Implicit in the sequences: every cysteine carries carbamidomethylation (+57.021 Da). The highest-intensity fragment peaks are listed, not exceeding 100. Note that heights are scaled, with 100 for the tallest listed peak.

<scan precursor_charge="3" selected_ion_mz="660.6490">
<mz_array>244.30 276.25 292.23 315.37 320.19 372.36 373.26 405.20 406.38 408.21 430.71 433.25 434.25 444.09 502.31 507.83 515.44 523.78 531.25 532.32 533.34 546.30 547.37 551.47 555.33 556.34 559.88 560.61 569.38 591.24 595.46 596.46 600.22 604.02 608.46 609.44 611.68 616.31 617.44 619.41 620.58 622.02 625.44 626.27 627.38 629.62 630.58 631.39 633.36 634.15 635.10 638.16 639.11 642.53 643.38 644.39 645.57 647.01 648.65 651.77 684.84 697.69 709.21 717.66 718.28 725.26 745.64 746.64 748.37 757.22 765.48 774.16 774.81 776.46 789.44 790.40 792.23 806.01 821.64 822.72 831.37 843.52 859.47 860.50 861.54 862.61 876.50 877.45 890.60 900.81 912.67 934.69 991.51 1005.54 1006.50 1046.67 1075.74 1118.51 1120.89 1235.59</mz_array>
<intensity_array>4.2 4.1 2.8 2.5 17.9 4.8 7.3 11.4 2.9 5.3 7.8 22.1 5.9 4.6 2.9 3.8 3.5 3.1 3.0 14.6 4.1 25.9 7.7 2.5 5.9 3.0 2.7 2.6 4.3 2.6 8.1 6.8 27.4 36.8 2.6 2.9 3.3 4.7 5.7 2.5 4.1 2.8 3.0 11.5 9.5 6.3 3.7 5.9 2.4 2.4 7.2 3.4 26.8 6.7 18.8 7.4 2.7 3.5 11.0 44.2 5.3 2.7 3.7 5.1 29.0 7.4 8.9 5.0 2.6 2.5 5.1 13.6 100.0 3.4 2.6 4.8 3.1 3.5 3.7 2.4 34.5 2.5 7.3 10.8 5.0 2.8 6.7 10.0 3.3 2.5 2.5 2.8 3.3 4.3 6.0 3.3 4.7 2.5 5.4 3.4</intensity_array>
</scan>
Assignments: 244.30 (y2), 372.36 (y3), 532.32 (y4), 631.39 (y5), 745.64 (y6), 860.50 (y7), 523.78 (y9++), 604.02 (y10++), 718.28 (y12++), 774.81 (y13++), 831.37 (y14++), 600.22 (y15+++), 320.19 (b3), 433.25 (b4), 546.30 (b5), 991.51 (b9), 1235.59 (b11), 292.23 (a3), 405.20 (a4), 434.25 (b4 isotope), 533.34 (y4 isotope), 547.37 (b5 isotope), 746.64 (y6 isotope), 861.54 (y7 isotope)
Assignment: (-nh3)-QAHILLDCGEDNVCKPK (high)
PTMs: ammonia loss on the N-terminus
Elemental formula: C83H134N24O28S2
Theoretical neutral mass: 1978.9241 Da
Precursor mass error: +0.5 ppm
Cleavages seen: 13 of 16
Protein's organism: Mus musculus

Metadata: Sample: Mus musculus. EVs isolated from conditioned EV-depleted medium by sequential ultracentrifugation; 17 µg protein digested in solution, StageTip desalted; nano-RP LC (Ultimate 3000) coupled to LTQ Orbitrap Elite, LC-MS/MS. The sample: strain: 4T1; material: extracellular vesicles; treatment: vehicle (cremophor); time: 72 h; medium: EV-depleted medium with 5% FBS. The mass spectrometer used for acquisition was LTQ Orbitrap Elite. Fragment masses are of low resolution, good to about 0.5 m/z.